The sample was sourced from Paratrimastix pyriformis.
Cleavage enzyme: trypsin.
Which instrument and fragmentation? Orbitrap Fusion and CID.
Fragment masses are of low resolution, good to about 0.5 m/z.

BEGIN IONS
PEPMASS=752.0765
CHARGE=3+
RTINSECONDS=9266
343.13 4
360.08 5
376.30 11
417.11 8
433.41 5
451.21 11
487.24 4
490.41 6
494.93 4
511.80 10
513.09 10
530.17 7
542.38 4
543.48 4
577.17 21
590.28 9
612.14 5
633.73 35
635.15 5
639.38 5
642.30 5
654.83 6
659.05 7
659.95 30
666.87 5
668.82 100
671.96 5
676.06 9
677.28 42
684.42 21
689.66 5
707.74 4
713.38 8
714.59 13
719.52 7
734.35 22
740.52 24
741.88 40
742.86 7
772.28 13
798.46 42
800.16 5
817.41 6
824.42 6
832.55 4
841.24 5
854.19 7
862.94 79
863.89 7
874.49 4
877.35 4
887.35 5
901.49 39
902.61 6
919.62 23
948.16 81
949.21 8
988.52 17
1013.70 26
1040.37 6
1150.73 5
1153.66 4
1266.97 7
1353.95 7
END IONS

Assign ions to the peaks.
* 376.30 = y1
* 487.24 = y6++
* 684.42 = y10++
* 741.88 = y11++
* 798.46 = y12++
* 862.94 = y13++
* 919.62 = y14++
* 948.16 = y15++
* 1013.70 = y16++
* 360.08 = b3
* 417.11 = b4
* 530.17 = b5
* 887.35 = b8
* 343.13 = b3-NH3
* 513.09 = b5-NH3
* 642.30 = b6-NH3
* 772.28 = b7 or b14++

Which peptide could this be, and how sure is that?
{"NNMGIEIDPLALFDVHVK(+229.16)": "99%"}

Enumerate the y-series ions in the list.
y1, y6, y10, y11, y12, y13, y14, y15 and y16.

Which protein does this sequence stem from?
Alpha-1,4 glucan phosphorylase (PAPYR_3115, A0ABQ8UUU0), residues 606 to 623.